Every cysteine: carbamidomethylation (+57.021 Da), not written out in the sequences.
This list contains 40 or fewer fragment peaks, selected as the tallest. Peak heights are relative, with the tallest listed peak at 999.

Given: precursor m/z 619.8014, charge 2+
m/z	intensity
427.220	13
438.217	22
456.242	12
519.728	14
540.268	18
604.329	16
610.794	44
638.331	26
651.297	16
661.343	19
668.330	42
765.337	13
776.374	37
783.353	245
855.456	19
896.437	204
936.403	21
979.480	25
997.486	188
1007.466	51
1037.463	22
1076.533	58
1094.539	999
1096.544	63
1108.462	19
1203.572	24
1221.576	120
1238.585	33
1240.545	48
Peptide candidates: {"GSPTIDQTYEK": 0.99}
Modified residues: none | Formula: C53H83N13O21 | Calculated monoisotopic mass: 1237.5826 Da | Precursor mass error: +4.5 ppm | Share of listed intensity explained: 79% | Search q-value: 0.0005 | Observed mass: 1237.588 Da | Stretches of unproven order: G1-S2, T8-K11
Annotation: [(1094.539, "y9"), (783.353, "y6"), (896.437, "y7"), (997.486, "y8"), (1076.533, "y9-H2O"), (610.794, "prec-H2O++"), (668.330, "y5"), (1238.585, "prec"), (979.480, "y8-H2O"), (540.268, "y4"), (651.297, "y5-NH3"), (765.337, "y6-H2O"), (427.220, "internal PTID"), (456.242, "b5")]
Likely interfering peptide: MATCDGCVAVR (2+, m/z 620.27): y5 604.329, y6 661.343, y7 776.374, y8 936.403

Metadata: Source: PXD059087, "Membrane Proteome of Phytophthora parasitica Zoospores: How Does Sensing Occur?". The sample comes from Phytophthora nicotianae. The study asks which membrane proteins of Phytophthora parasitica zoospores could mediate environmental sensing, and whether they are polarized between flagella and cell body. Flagella and cell bodies were separated by vortexing, enriched for membrane proteins, gel-fractionated into bands and analysed by label-free LC-MS/MS in four biological replicates per fraction. Recorded for this sample: material: zoospore cell body membrane fraction; time: zoospore stage; medium: V8 liquid medium, then 2% water agar for 7 days, zoospores released in water; extract: membrane-enriched (Mem-PER), SDS-PAGE gel band in-gel tryptic digest. Protein digestion was performed with trypsin. Spectra were acquired on timsTOF Pro.